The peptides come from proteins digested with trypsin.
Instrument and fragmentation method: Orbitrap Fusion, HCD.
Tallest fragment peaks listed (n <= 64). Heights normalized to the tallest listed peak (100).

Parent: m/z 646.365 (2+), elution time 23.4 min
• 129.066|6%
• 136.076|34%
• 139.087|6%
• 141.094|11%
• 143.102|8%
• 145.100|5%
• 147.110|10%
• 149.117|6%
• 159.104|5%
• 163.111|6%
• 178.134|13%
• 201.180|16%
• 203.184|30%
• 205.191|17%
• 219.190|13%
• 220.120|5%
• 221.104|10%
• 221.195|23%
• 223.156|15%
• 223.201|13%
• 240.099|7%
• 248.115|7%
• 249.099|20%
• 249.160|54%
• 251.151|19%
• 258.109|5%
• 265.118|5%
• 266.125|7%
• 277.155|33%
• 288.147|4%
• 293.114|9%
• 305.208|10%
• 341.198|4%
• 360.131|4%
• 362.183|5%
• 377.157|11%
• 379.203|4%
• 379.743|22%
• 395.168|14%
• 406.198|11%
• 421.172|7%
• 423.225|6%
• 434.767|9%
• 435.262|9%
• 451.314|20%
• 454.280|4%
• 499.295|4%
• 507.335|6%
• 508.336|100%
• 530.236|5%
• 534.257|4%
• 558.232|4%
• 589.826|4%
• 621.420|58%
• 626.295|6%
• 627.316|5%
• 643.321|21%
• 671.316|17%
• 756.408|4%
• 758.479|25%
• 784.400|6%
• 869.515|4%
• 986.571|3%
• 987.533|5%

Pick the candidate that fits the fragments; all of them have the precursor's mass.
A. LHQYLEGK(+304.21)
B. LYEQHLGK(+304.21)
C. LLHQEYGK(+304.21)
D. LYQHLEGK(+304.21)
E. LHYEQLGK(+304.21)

Result: B, LYEQHLGK(+304.21).

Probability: 0.99
Fragment annotation: 136.076 -> imm Y; 223.156 -> int(HL-CO); 240.099 -> int(EQ-H2O); 249.160 -> a(2); 251.151 -> int(HL); 258.109 -> int(EQ); 265.118 -> int(YE-CO); 266.125 -> int(QH); 277.155 -> b(2); 293.114 -> int(YE); 377.157 -> int(EQH-H2O); 379.743 -> y(4)++; 395.168 -> int(EQH); 406.198 -> b(3); 421.172 -> int(YEQ); 435.262 -> y(5)-NH3++; 451.314 -> y(1); 499.295 -> y(6)-H2O++; 508.336 -> y(2); 534.257 -> b(4); 558.232 -> int(YEQH); 589.826 -> y(7)++; 621.420 -> y(3); 643.321 -> a(5); 671.316 -> b(5); 758.479 -> y(4); 784.400 -> b(6); 869.515 -> y(5)-NH3